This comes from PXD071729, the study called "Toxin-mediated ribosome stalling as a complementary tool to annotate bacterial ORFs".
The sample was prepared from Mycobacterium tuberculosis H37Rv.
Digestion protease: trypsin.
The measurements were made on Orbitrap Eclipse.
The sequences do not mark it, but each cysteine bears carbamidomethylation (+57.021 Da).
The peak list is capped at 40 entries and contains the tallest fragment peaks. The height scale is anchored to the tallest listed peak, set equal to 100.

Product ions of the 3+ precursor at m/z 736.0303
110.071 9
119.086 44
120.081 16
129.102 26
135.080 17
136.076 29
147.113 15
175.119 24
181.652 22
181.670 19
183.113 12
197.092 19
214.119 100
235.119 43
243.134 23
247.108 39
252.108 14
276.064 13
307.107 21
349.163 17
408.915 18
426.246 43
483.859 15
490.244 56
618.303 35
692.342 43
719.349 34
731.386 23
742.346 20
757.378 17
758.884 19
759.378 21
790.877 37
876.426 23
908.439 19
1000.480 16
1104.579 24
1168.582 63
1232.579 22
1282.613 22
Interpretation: VNIEVAPHNPAM(ox)DALQPAM(ox)R
Conf.: high
Modifications: oxidation on M12 and oxidation on M19; Theoretical neutral mass: 2205.0671 Da; Error: +0.9 ppm; Backbone bonds with an ion: 8 of 19; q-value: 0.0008; Residues whose order the peaks leave open: V1-N2, I3-A6, H8-N9, P10-A14, P17-M19
Assignments:
175.119 → y1
490.244 → y4
618.303 → y5
731.386 → y6
1232.579 → y11
742.346 → y13^2
790.877 → y14^2
214.119 → b2
426.246 → y4-CH4SO
1168.582 → y11-CH4SO
197.092 → b2-NH3
349.163 → int(PHN)
110.071 → H immonium